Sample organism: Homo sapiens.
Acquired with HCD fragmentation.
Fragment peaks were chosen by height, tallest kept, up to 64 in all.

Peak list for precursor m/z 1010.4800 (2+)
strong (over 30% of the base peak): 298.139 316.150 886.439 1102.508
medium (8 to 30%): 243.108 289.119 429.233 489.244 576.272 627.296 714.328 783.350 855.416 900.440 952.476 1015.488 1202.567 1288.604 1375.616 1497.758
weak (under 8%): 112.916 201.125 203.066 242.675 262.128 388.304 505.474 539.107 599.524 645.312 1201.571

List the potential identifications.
{"DSLLDTSSVSEPNVSFVSH": "very high"}

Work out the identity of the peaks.
  201.125 internal SL
  203.066 b2
  243.108 y2
  298.139 b3-H2O
  316.150 b3
  429.233 b4
  489.244 y4
  576.272 y5
  627.296 b6-H2O
  645.312 b6
  714.328 b7-H2O
  886.439 y8
  900.440 b9-H2O
  1015.488 y9
  1102.508 y10
  1201.571 y11
  1202.567 y11 iso1
  1288.604 y12

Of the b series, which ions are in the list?
b2, b3, b4 and b6.

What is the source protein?
General transcription factor 3C polypeptide 1 (GTF3C1, Q12789), residues 551 to 569.